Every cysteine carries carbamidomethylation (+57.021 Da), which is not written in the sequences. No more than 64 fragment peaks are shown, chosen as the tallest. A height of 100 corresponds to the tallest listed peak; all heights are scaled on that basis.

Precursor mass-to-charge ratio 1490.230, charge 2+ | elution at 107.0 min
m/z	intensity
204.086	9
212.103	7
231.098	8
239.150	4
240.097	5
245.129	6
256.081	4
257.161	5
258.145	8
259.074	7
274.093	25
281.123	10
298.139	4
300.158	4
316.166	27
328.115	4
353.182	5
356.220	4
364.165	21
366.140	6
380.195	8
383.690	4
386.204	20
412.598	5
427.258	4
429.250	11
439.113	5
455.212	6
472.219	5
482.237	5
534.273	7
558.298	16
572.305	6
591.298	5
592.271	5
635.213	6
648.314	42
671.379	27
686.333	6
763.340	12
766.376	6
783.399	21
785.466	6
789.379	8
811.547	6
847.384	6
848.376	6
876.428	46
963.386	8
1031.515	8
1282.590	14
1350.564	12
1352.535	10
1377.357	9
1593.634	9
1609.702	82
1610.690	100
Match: LADSSPFALELLIPDDCFVLDNGLCGK
Probability correct: 90%
Modifications: only the fixed ones
Chemical formula: C132H207N31O43S2
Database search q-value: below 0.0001
Order not shown by the fragments: L1-D3, S4-A8, L9-E10, P14-D16, C17-V19, G23-L24, C25-K27
Peak assignments:
364.165  y(3)
534.273  y(5)
648.314  y(6)
763.340  y(7)
876.428  y(8)
1282.590  y(11)
1609.702  y(14)
300.158  b(3)
789.379  b(8)
1031.515  b(10)
316.166  int. PFA
328.115  int. PDD
356.220  int. LEL
427.258  int. ALEL
429.250  int. PFAL
635.213  int. PDDCF
671.379  int. PFALEL

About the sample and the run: The origin of the sample is Ovis aries. The sample: material: primary lymphatic muscle cells (cultured); medium: DMEM high glucose with 10% fetal bovine serum; pooling: cells pooled from three sheep by leg of origin. Enzymatic digestion was performed using trypsin. MS instrument: Q Exactive.